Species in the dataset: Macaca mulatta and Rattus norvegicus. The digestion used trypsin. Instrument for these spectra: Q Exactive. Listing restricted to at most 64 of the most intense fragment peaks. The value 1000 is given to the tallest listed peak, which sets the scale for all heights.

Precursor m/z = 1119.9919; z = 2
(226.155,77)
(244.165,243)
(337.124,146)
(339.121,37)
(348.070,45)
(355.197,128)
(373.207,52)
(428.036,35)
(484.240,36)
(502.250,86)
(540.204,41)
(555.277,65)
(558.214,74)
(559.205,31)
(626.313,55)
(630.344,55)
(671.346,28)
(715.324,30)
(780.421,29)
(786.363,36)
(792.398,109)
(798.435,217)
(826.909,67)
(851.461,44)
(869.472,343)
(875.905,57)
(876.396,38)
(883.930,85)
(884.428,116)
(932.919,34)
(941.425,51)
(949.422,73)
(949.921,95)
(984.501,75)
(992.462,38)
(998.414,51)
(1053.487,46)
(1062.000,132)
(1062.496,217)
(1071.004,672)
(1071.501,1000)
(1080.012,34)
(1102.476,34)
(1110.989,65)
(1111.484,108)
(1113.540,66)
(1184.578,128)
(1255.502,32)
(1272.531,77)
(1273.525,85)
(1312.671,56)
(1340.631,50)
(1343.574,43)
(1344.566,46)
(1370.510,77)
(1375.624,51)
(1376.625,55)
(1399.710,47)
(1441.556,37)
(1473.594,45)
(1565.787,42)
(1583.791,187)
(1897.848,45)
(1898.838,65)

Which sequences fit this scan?
1) ASTDNS[+79.9663]PSSKAEDAPAKEEPK: 99%

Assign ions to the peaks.
m/z 226.155: y2-H2O
m/z 244.165: y2
m/z 355.197: y3-H2O
m/z 373.207: y3
m/z 484.240: y4-H2O
m/z 502.250: y4
m/z 555.277: int PAKEE
m/z 558.214: b6-H3PO4
m/z 630.344: y5
m/z 780.421: y7-H2O
m/z 792.398: y15 2+
m/z 798.435: y7
m/z 826.909: y16-H3PO4 2+
m/z 851.461: y8-H2O
m/z 869.472: y8
m/z 875.905: y16 2+
m/z 883.930: y17-H3PO4 2+
m/z 884.428: y17-H3PO4 2+ iso1
m/z 932.919: y17 2+
m/z 949.422: b19-H3PO4 2+
m/z 949.921: b19-H3PO4 2+ iso1
m/z 984.501: y9
m/z 998.414: b19 2+
m/z 1071.004: p-H3PO4 2+
m/z 1071.501: p-H3PO4 2+ iso1
m/z 1110.989: p-H2O 2+
m/z 1111.484: p-NH3 2+
m/z 1113.540: y10
m/z 1184.578: y11
m/z 1272.531: b13-H3PO4
m/z 1273.525: b13-H3PO4 iso1
m/z 1312.671: y12
m/z 1343.574: b14-H3PO4
m/z 1344.566: b14-H3PO4 iso1
m/z 1370.510: b13
m/z 1399.710: y13
m/z 1441.556: b14
m/z 1565.787: y15-H2O
m/z 1583.791: y15
m/z 1897.848: b19-H3PO4
m/z 1898.838: b19-H3PO4 iso1

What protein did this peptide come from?
Neuromodulin (EGK_11312, G7MKD0, Macaca mulatta), residues 183 to 203; number of other genes with the same peptide: 1.

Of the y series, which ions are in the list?
y2, y3, y4, y5, y7, y8, y9, y10, y11, y12, y13, y15, y16 and y17.